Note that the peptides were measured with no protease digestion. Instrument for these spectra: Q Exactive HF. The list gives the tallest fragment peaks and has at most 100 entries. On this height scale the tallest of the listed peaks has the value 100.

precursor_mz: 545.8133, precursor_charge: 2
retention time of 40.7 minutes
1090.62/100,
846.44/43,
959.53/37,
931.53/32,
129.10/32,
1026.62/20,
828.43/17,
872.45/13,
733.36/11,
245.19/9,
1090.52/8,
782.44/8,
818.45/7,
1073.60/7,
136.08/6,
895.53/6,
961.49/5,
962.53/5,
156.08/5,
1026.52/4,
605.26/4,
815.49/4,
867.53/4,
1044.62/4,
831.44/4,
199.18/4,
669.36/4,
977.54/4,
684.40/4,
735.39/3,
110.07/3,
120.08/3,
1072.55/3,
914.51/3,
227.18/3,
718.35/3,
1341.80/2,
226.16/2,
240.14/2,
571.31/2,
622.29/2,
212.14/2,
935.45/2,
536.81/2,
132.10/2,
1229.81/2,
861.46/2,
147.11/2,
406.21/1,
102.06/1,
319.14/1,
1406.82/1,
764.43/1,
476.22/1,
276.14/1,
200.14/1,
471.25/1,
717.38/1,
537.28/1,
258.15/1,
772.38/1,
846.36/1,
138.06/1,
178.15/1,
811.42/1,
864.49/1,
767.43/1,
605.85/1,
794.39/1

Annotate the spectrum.
132.10 y1 | 245.19 y2 | 815.49 y7 | 962.53 y8 | 276.14 b2 | 476.22 b4 | 605.26 b5 | 733.36 b6 | 846.44 b7 | 959.53 b8 | 227.18 y2-18 | 212.14 b2-64 | 669.36 b6-64 | 782.44 b7-64 | 828.43 b7-18 | 895.53 b8-64 | 818.45 a7 | 931.53 a8 | 536.81 p-18^2 | 1090.62 p | 102.06 E immonium

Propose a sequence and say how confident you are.
KM(ox)AEEKLIL
Confidence: high, 99%
Competing matches: none found

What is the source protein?
Stathmin-2 (STMN2, Q93045), residues 129 to 137.

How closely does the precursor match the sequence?
m/z (calc) = 545.8125; error = +1.5 ppm.

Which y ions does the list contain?
y1, y2, y7 and y8.

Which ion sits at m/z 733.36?
Peak at m/z 733.36, assigned b6: the first 6 residues (KMAEEK), charge 1+.